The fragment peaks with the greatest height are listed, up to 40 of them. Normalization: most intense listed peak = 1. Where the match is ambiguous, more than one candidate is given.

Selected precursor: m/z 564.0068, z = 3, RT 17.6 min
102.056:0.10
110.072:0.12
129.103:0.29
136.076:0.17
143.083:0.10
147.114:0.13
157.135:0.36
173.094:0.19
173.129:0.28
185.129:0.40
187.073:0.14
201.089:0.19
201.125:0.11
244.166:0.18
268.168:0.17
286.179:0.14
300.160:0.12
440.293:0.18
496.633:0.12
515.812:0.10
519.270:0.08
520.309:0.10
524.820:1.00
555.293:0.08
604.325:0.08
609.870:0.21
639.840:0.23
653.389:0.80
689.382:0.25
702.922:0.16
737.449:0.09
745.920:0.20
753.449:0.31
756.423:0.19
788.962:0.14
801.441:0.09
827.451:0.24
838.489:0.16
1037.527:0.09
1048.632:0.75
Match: LATVSGIPLTTVRHPK (firm, 99%)
Elemental formula: C76H132N22O21
Bond coverage: 10 of 15
Taxon: Acididesulfobacillus acetoxydans
Assignments: 110.072 (Imm-H), 129.103 (y1-H2O), 147.114 (y1), 157.135 (a2), 173.094 (internal AT), 173.129 (internal TV-CO), 185.129 (b2), 201.125 (internal TV), 244.166 (y2), 268.168 (b3-H2O), 286.179 (b3), 515.812 (y9-H2O++), 520.309 (y4-NH3), 524.820 (y9++), 609.870 (y11++), 653.389 (y12++), 702.922 (y13++), 737.449 (y6), 753.449 (y14++), 788.962 (y15++), 838.489 (y7), 1048.632 (y9)

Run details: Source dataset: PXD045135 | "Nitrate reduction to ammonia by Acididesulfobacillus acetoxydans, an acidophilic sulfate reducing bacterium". Sample from Acididesulfobacillus acetoxydans. Cells sonicated, proteins reduced, alkylated, captured by protein aggregation capture, trypsin digested, C8 cleanup; nanoLC EASY-nLC1000 C18 50 min gradient, Orbitrap Exploris 480 DDA, MaxQuant LFQ. Sample details: strain: DSM 29876; material: cells; medium: anoxic basal medium with glycerol and yeast extract; time: mid-exponential phase; treatment: sulfate as electron acceptor (20 mM sulfate). The peptides result from digestion with trypsin. Mass spectrometer Orbitrap Exploris 480, fragmentation HCD.